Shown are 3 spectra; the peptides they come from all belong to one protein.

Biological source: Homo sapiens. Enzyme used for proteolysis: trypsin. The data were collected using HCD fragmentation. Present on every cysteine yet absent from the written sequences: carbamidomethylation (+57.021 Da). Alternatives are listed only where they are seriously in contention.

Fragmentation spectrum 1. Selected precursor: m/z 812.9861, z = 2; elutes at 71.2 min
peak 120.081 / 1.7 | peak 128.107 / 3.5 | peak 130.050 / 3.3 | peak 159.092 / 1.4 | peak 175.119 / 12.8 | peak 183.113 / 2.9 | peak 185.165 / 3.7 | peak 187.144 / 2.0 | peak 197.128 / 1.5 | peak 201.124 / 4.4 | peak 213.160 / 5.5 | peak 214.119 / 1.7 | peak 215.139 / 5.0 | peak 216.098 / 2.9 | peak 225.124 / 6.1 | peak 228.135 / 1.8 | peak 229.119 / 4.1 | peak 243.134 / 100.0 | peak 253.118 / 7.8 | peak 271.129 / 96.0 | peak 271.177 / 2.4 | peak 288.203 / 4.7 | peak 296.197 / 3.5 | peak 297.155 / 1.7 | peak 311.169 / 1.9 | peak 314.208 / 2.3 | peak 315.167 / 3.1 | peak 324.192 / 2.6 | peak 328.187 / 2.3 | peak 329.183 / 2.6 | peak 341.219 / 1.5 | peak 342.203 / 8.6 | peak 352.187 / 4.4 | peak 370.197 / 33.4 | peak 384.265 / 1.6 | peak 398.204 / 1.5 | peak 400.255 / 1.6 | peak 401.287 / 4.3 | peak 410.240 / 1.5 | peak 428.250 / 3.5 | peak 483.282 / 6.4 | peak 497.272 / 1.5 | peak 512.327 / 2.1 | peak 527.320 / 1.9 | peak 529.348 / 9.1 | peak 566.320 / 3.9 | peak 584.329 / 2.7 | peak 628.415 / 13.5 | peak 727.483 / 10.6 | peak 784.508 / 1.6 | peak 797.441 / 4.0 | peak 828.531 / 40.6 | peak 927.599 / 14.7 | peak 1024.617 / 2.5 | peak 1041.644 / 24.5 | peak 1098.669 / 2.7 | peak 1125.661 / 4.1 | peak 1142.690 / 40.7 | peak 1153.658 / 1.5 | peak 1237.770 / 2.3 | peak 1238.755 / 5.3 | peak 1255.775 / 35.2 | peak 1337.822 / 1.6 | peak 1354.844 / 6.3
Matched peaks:
  130.050 a1
  175.119 y1
  183.113 int VT-18
  185.165 int IV-28
  187.144 int LT-28
  197.128 int LT-18
  201.124 int VT
  213.160 int IV
  214.119 int NV
  215.139 int LT
  216.098 int TN
  228.135 int VQ
  243.134 a2
  253.118 b2-18
  271.129 b2
  271.177 y2-17
  288.203 y2
  296.197 int VLT-18
  297.155 int TNV-18
  311.169 int LTN-18
  314.208 int VLT
  315.167 int TNV
  329.183 int LTN
  341.219 int VQL
  342.203 a3
  352.187 b3-18
  370.197 b3
  384.265 y3-17
  401.287 y3
  428.250 int VLTN
  483.282 b4
  529.348 y4
  566.320 b5-18
  584.329 b5
  628.415 y5
  727.483 y6
  797.441 b7
  828.531 y7
  927.599 y8
  1024.617 y9-17
  1041.644 y9
  1125.661 y10-17
  1142.690 y10
  1237.770 y11-18
  1238.755 y11-17
  1255.775 y11
  1337.822 y12-17
  1354.844 y12
First choice: (ac)-DIVLTNVTVVQLLR
Conf.: 0.99
Other possibilities: -

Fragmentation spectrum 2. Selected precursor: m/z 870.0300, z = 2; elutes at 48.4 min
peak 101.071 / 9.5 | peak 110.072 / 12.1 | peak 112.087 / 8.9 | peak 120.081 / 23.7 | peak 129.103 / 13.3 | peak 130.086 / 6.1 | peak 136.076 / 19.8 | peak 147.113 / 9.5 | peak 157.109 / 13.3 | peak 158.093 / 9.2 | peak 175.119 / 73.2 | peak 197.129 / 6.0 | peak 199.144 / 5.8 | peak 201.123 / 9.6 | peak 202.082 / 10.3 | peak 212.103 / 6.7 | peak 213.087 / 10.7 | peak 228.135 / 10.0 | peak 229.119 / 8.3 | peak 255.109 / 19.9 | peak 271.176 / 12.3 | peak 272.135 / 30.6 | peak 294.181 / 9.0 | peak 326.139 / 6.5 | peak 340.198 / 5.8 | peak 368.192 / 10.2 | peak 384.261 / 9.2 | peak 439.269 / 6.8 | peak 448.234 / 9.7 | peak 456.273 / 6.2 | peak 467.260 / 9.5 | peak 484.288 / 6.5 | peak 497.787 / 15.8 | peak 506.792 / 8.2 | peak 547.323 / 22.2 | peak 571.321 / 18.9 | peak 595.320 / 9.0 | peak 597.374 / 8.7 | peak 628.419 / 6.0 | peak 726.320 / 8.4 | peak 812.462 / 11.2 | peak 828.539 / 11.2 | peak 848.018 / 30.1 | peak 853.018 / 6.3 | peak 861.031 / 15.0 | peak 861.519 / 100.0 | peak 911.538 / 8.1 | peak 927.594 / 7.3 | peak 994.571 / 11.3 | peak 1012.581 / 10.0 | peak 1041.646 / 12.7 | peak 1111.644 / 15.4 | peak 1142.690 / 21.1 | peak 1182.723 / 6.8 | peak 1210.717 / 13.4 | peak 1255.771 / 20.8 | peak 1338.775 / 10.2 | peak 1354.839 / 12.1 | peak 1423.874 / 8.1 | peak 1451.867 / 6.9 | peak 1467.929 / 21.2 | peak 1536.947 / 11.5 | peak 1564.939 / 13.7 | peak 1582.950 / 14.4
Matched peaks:
  101.071 Imm-Q
  112.087 Imm-R-17
  157.109 y1-18
  158.093 y1-17
  175.119 y1
  199.144 int VV
  201.123 int VT
  228.135 int VQ
  229.119 int DI
  255.109 b2-17
  271.176 y2-17
  272.135 b2
  368.192 b3-17
  384.261 y3-17
  456.273 b8^2
  467.260 b4-17
  484.288 b4
  497.787 b9-18^2
  506.792 b9^2
  547.323 b10-18^2
  597.374 b5
  628.419 y5
  812.462 b7
  828.539 y7
  861.031 parent-18^2
  861.519 parent-17^2
  911.538 b8
  927.594 y8
  994.571 b9-18
  1012.581 b9
  1041.646 y9
  1111.644 b10
  1142.690 y10
  1182.723 a11
  1210.717 b11
  1255.771 y11
  1338.775 b12
  1354.839 y12
  1423.874 a13
  1451.867 b13
  1467.929 y13
  1536.947 a14
  1564.939 b14
  1582.950 y14
First choice: RDIVLTNVTVVQLLR
Conf.: 0.99
Other possibilities: -

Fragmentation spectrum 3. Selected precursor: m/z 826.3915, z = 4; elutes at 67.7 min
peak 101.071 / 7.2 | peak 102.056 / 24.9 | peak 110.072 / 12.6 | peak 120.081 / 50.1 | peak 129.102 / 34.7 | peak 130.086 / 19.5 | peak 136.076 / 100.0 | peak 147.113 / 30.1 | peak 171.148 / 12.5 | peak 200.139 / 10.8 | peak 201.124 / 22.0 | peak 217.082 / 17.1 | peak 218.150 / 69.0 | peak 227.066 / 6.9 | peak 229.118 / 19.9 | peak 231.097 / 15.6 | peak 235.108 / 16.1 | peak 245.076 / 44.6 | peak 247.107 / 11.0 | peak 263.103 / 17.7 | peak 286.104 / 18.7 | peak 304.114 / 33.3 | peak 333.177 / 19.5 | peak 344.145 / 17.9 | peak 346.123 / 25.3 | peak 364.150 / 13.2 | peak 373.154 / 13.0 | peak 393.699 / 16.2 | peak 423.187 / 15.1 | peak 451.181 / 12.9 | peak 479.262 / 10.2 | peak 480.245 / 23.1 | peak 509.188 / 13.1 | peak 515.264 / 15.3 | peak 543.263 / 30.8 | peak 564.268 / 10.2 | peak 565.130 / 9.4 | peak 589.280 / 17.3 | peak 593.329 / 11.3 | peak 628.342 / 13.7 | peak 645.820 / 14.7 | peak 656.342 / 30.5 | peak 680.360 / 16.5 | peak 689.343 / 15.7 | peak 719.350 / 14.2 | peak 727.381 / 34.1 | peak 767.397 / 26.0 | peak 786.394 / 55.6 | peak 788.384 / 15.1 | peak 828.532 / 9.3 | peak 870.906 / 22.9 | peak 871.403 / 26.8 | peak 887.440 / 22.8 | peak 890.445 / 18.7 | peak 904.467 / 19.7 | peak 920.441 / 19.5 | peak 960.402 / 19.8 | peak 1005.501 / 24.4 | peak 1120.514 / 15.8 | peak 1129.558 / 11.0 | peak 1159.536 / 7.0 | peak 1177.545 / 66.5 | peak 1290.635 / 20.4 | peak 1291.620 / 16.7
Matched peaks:
  102.056 Imm-E
  110.072 Imm-H
  120.081 Imm-F
  129.102 y1-18
  130.086 y1-17
  136.076 Imm-Y
  147.113 y1
  200.139 y2-18
  201.124 y2-17
  217.082 int TD
  218.150 y2
  227.066 int ED-18
  229.118 int EV
  231.097 int TE
  235.108 int AY
  245.076 int ED
  263.103 int DF
  286.104 int STD-18
  304.114 int STD
  333.177 y3
  344.145 int DEV
  346.123 int TED
  364.150 int TDF
  373.154 b4
  451.181 int STDF
  479.262 b6-64
  480.245 y4
  509.188 int YTED
  515.264 a6
  543.263 b6
  589.280 y11^2
  593.329 y5
  645.820 y12^2
  656.342 b7
  680.360 y6
  719.350 y13^2
  727.381 b8
  767.397 y7
  870.906 y16^2
  871.403 y16^2 13C
  890.445 b9
  920.441 y17^2
  1005.501 y9
  1159.536 y11-18
  1177.545 y11
  1290.635 y12
First choice: GPM(ox)AGILAYTEDEVVSTDFLGDTHSSIFDAK
Conf.: 0.99
Other possibilities: -

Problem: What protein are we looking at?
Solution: Glyceraldehyde-3-phosphate dehydrogenase, testis-specific (GAPDHS, O14556).

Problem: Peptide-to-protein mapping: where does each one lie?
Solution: RDIVLTNVTVVQLLR (4-18), DIVLTNVTVVQLLR (5-18), GPMAGILAYTEDEVVSTDFLGDTHSSIFDAK (340-370).

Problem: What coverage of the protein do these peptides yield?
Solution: Coverage 11% (46/408 residues).